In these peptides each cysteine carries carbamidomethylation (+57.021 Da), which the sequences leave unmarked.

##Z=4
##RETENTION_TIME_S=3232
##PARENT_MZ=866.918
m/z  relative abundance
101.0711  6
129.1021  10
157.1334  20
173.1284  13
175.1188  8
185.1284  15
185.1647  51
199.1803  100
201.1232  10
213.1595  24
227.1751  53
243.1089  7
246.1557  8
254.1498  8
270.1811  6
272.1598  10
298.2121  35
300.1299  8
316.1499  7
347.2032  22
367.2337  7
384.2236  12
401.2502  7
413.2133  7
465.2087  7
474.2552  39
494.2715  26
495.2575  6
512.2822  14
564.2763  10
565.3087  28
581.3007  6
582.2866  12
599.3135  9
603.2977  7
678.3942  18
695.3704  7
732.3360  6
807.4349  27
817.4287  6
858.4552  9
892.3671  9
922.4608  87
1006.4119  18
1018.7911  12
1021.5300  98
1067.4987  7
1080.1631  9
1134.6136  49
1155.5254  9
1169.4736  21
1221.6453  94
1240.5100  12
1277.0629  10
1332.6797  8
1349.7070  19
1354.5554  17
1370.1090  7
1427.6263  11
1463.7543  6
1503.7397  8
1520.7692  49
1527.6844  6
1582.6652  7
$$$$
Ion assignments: y4 at 474.2552, y5 +E at 603.2977, y6 +E at 732.3360, y7 +C at 892.3671, y8 +N at 1006.4119, y9 +Y at 1169.4736, y10 +A at 1240.5100, y11 +N at 1354.5554, y13 +DI at 1582.6652, y21++ at 1277.0629, y23++ +SV at 1370.1090, y24++ +D at 1427.6263, y26++ +SI at 1527.6844, y26+++ at 1018.7911, y28+++ +AL at 1080.1631, b2 +LI at 227.1751, b3 +A at 298.2121, y1-H2O at 129.1021, a2 at 199.1803, internal ALS-H2O at 254.1498, internal ALS at 272.1598, internal SID at 316.1499
What it could be:
- LIALSIDSVEDHLAW(+3.99)SKDINAYNCEEPTEK	75%
Neutral mass: 3463.643 Da

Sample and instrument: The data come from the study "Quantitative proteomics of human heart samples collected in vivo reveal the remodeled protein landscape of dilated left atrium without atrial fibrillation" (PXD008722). Sampled organism(s): Homo sapiens. Sample conditions: material: right atrium biopsy; clinical group: mitral valve regurgitation; fraction: 1. Protease: trypsin. Data were collected with HCD fragmentation on Q Exactive.